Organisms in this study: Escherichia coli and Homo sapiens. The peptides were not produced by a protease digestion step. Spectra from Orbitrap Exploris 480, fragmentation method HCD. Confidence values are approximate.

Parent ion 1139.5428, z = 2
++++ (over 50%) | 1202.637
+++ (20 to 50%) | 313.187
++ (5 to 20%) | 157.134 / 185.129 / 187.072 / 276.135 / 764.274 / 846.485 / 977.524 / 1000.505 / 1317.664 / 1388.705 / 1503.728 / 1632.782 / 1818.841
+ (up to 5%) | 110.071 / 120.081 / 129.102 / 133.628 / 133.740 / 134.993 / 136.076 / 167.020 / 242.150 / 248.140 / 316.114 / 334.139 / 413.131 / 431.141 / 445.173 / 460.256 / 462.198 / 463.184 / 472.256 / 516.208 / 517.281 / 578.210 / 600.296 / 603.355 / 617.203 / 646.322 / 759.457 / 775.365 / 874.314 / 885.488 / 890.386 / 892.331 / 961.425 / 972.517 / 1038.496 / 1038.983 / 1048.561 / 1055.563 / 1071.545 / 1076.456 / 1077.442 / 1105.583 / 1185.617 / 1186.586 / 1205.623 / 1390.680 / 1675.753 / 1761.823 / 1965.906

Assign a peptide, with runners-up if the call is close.
ALQFGEEDADPGAMSRPFGVAL (confidence 99%)

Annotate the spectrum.
120.08 imm(F), 157.13 a2, 185.13 b2, 187.07 GE internal, 242.15 LQ internal, 248.14 QF-CO internal, 276.14 QF internal, 313.19 b3, 316.11 GEE internal, 334.14 FGE internal, 431.14 GEED internal, 460.26 b4, 462.20 QFGE internal, 463.18 FGEE internal, 472.26 PFGVA internal, 517.28 b5, 600.30 PGAMSR internal, 603.36 y6, 646.32 b6, 759.46 y7, 775.37 b7, 846.49 y8, 890.39 b8, 961.43 b9, 977.52 y9, 1038.98 y20-NH3++, 1048.56 y10, 1076.46 b10, 1105.58 y11, 1185.62 y12-NH3, 1202.64 y12, 1317.66 y13, 1388.71 y14, 1503.73 y15, 1632.78 y16, 1675.75 b16, 1761.82 y17, 1818.84 y18, 1965.91 y19

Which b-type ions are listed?
b2, b3, b4, b5, b6, b7, b8, b9, b10 and b16.